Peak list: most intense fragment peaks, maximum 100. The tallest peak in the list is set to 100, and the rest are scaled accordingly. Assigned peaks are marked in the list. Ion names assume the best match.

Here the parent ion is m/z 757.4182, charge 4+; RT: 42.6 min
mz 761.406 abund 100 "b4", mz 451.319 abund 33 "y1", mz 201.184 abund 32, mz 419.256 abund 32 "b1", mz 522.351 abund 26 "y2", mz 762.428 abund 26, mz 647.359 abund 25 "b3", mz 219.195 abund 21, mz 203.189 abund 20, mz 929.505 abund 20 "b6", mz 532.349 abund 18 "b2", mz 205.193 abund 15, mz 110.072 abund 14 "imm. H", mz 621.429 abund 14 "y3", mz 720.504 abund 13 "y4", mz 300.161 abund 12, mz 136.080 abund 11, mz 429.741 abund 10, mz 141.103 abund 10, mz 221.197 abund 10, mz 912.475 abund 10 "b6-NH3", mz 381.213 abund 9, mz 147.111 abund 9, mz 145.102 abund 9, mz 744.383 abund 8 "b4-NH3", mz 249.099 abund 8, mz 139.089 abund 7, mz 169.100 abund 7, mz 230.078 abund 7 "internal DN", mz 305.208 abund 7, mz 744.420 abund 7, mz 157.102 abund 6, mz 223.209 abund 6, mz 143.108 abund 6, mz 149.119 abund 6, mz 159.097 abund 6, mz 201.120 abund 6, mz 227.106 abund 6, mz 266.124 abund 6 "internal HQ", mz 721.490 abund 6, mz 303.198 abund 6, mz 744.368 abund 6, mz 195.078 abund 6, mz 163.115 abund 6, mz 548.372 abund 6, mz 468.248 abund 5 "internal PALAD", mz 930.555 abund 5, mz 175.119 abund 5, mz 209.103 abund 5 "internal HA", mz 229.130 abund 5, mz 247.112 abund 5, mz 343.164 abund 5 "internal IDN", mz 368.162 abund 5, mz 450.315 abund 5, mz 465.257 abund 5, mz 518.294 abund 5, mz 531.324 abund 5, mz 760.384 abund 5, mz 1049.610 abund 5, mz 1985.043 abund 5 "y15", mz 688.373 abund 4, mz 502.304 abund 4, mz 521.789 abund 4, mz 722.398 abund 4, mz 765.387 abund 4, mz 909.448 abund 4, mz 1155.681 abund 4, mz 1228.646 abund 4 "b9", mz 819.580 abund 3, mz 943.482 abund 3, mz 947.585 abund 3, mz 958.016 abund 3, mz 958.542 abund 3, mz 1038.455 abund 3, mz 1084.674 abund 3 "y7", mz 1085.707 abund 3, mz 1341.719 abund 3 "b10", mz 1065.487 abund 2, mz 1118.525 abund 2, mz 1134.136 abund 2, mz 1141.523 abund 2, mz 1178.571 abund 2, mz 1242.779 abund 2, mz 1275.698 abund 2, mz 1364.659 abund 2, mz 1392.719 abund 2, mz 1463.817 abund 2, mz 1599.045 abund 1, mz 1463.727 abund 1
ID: (itraq8)-NIDNPALADIYTEHAHQVVVAK(itraq8)
Posterior probability: 0.99
Also possible: none close
Modified residues: an iTRAQ 8-plex tag on the N-terminus and an iTRAQ 8-plex tag on K22 | Chemical formula: C121[13C]14H216N36[15N]2O40 | Precursor error: -0.3 ppm | Measured neutral mass: 3025.644 Da

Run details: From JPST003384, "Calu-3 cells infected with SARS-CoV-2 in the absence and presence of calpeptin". Sample species: Homo sapiens. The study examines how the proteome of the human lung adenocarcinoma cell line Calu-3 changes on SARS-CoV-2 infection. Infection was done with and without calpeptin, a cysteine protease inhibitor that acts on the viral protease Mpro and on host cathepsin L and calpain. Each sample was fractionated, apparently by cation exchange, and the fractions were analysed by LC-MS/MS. Sample details: strain: Calu-3; material: cells. Proteins were proteolysed with trypsin. The data come from TripleTOF 5600.